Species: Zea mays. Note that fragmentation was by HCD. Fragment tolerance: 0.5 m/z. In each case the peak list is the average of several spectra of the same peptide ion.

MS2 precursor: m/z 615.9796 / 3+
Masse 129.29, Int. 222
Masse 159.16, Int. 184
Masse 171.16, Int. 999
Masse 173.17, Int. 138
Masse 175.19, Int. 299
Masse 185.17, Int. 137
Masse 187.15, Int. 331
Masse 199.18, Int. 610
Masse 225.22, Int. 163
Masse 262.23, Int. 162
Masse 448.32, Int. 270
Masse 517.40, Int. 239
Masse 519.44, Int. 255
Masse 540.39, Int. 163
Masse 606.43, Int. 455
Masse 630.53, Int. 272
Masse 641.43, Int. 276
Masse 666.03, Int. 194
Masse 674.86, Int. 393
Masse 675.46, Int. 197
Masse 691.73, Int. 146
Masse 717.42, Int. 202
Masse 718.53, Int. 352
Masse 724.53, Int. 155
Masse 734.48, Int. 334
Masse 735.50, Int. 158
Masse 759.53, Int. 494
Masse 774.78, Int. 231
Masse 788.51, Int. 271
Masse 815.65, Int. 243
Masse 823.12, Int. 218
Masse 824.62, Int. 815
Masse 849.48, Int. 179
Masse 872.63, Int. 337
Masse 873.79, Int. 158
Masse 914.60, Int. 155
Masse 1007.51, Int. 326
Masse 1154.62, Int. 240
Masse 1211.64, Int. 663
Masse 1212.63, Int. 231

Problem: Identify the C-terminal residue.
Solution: It is arginine (R).

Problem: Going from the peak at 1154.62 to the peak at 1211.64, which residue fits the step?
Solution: The gap equals 57.02 and corresponds to glycine (G), which has a residue mass of 57.02.

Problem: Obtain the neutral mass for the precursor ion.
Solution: First m/z − 1.00728, then × 3: 1844.917 Da.

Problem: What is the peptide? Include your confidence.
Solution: VVVLSHGFGTDQSAWSR [0.99]

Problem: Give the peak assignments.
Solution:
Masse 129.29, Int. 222 none
Masse 159.16, Int. 184 W immonium
Masse 171.16, Int. 999 a2
Masse 173.17, Int. 138 none
Masse 175.19, Int. 299 y1
Masse 185.17, Int. 137 none
Masse 187.15, Int. 331 none
Masse 199.18, Int. 610 b2
Masse 225.22, Int. 163 none
Masse 262.23, Int. 162 y2
Masse 448.32, Int. 270 y3
Masse 517.40, Int. 239 none
Masse 519.44, Int. 255 y4
Masse 540.39, Int. 163 none
Masse 606.43, Int. 455 y5
Masse 630.53, Int. 272 none
Masse 641.43, Int. 276 none
Masse 666.03, Int. 194 y12-H2O 2+
Masse 674.86, Int. 393 y12 2+
Masse 675.46, Int. 197 none
Masse 691.73, Int. 146 none
Masse 717.42, Int. 202 y6-NH3
Masse 718.53, Int. 352 y13 2+
Masse 724.53, Int. 155 none
Masse 734.48, Int. 334 y6
Masse 735.50, Int. 158 y6 isotope
Masse 759.53, Int. 494 none
Masse 774.78, Int. 231 y14 2+
Masse 788.51, Int. 271 none
Masse 815.65, Int. 243 y15-H2O 2+
Masse 823.12, Int. 218 none
Masse 824.62, Int. 815 y15 2+
Masse 849.48, Int. 179 y7
Masse 872.63, Int. 337 none
Masse 873.79, Int. 158 none
Masse 914.60, Int. 155 none
Masse 1007.51, Int. 326 y9
Masse 1154.62, Int. 240 y10
Masse 1211.64, Int. 663 y11
Masse 1212.63, Int. 231 y11 isotope

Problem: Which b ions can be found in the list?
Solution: b2.